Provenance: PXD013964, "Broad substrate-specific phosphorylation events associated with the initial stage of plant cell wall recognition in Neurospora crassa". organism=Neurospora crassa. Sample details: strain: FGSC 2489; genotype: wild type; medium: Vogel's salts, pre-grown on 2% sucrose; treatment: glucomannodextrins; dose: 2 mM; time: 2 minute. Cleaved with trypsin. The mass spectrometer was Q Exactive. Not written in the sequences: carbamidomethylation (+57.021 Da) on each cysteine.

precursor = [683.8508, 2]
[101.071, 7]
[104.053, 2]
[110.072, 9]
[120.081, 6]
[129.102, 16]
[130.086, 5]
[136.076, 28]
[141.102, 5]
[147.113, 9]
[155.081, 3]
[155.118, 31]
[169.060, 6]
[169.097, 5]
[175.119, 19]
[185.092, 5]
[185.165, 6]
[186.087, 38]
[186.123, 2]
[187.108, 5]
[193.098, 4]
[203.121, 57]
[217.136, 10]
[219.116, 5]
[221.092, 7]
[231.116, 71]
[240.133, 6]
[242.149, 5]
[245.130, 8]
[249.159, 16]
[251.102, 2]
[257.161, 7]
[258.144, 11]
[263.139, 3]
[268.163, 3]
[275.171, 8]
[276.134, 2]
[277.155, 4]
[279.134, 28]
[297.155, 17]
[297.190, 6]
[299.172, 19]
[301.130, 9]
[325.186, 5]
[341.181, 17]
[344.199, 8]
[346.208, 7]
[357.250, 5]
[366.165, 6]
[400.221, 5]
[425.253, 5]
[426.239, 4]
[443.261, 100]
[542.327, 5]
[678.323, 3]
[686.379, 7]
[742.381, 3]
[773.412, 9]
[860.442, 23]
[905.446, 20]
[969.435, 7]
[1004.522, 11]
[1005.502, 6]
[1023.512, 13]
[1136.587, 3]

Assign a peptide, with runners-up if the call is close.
{"VMIYSSGSVPAQK": "strong, 90%"}

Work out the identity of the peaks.
147.113: y1
275.171: y2
346.208: y3
443.261: y4
542.327: y5
686.379: y7
773.412: y8
860.442: y9
1023.512: y10
1136.587: y11
231.116: b2
344.199: b3
129.102: y1-H2O
130.086: y1-NH3
257.161: y2-H2O
258.144: y2-NH3
425.253: y4-H2O
426.239: y4-NH3
1005.502: y10-H2O
203.121: a2
141.102: internal-PA-CO
169.097: internal-PA
187.108: internal-SV
217.136: internal-MI-CO
245.130: internal-MI
249.159: internal-IY-CO
251.102: internal-YS
268.163: internal-VPA
277.155: internal-IY
297.155: internal-PAQ
341.181: internal-GSVP
101.071: Imm-Q
104.053: Imm-M
136.076: Imm-Y

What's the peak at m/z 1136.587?
m/z 1136.587, ion y11, the last 11 residues (IYSSGSVPAQK), charge 1+.

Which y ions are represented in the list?
y1, y2, y3, y4, y5, y7, y8, y9, y10 and y11.

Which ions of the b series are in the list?
b2 and b3.

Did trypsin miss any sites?
None.